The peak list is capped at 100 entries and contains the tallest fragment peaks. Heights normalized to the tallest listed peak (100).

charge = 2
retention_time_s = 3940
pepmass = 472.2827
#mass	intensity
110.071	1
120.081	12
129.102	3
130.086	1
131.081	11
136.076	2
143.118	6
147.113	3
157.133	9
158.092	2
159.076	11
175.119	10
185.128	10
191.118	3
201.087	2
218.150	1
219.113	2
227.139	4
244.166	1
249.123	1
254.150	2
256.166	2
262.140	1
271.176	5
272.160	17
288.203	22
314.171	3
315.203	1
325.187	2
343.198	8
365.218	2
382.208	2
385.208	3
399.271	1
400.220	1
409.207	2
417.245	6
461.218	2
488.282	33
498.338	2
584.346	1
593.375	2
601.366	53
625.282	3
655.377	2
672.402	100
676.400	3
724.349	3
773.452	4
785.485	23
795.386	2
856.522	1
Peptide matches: {"SAIAIAELR": "99%"}
Modifications: none
Theoretical neutral mass: 942.5498 Da
Precursor mass error: +1.1 ppm
Matched intensity: 83%
Backbone bonds with an ion: 8 of 8
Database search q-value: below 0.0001
Neutral mass: 942.551 Da
Order not shown by the fragments: none
Peak labels: 131.081: a2; 157.133: AI-CO internal; 158.092: y1-NH3; 159.076: b2; 175.119: y1; 185.128: AI internal; 201.087: AE internal; 244.166: a3; 254.150: b3-H2O; 256.166: AIA internal; 271.176: y2-NH3; 272.160: b3; 288.203: y2; 314.171: IAE internal; 315.203: a4; 325.187: b4-H2O; 343.198: b4; 385.208: AIAE internal; 400.220: y3-NH3; 417.245: y3; 488.282: y4; 584.346: y5-NH3; 601.366: y5; 655.377: y6-NH3; 672.402: y6; 785.485: y7; 856.522: y8

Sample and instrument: The sample: organism: Cuerna striata; material: spermatostyles (pooled from several males); extract: SDS-PAGE gel slice, in-gel tryptic digest; fraction: gel slice 4. The proteins underwent trypsin digestion. Spectra were acquired on Orbitrap Fusion Lumos.